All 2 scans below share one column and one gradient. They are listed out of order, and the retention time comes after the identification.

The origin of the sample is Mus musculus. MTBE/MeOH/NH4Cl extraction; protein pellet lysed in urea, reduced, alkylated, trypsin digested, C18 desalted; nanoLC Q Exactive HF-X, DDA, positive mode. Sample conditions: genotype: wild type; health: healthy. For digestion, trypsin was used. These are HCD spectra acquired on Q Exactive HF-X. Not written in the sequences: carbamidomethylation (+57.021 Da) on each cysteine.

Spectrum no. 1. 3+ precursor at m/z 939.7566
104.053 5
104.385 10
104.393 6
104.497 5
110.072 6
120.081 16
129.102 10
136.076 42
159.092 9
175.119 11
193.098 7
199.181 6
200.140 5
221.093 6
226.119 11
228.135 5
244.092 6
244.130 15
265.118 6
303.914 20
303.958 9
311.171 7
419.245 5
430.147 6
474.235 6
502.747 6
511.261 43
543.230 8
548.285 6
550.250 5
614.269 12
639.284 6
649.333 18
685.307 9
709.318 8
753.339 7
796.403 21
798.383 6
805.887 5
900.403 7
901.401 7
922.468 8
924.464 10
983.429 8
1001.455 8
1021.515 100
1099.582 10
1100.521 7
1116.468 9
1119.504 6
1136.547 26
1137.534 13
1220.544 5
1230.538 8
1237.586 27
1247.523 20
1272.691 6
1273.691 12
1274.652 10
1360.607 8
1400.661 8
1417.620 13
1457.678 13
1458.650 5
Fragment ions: 175.119 is y1, 419.245 is y3, 548.285 is y4, 649.333 is y5, 796.403 is y6, 924.464 is y7, 1021.515 is y8, 511.261 is y8 2+, 1136.547 is y9, 1237.586 is y10, 1400.661 is y11, 1457.678 is y12, 639.284 is b5, 753.339 is b6, 900.403 is b7, 1001.455 is b8, 1116.468 is b9, 1247.523 is b10, 1360.607 is b11, 1417.620 is b12, 709.318 is b12 2+, 502.747 is y8-NH3 2+, 1119.504 is y9-NH3, 1220.544 is y10-NH3, 983.429 is b8-H2O, 193.098 is internal GY-CO, 221.093 is internal GY, 226.119 is internal PQ, 265.118 is internal YT, 474.235 is internal PQFT, 104.053 is imm M, 110.072 is imm H, 120.081 is imm F, 136.076 is imm Y, 159.092 is imm W, 901.401 is b7 isotope
Possible peptides:
#1 LDWSHNFTN[Deamidated]MLGYTDPQFTELMR, probability 98%
RT (min): 111.2

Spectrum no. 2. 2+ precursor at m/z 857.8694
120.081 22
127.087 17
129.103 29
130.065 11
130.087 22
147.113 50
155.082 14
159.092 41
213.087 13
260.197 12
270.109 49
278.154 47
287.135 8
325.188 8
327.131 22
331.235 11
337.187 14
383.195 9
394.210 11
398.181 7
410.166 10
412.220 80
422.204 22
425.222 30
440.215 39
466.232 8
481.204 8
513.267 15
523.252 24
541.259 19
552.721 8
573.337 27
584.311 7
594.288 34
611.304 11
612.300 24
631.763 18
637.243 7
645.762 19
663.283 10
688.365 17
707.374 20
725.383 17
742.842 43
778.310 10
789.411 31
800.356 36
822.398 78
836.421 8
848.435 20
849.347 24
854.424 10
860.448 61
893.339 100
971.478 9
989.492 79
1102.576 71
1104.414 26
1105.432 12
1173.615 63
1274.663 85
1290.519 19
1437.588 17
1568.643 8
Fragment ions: 147.113 is y1, 278.154 is y2, 425.222 is y3, 611.304 is y4, 822.398 is y6, 742.842 is y12 2+, 800.356 is y13 2+, 778.310 is b7, 893.339 is b8, 552.721 is b10 2+, 1290.519 is b11, 645.762 is b11 2+, 1437.588 is b12, 129.103 is y1-H2O, 130.087 is y1-NH3, 637.243 is b11-NH3 2+, 270.109 is internal GDP, 327.131 is internal DPN, 398.181 is internal PNW, 120.081 is imm F, 159.092 is imm W
Possible peptides:
#1 N[Deamidated]DGNYRGDPNWFMK, probability 99%
RT (min): 75.3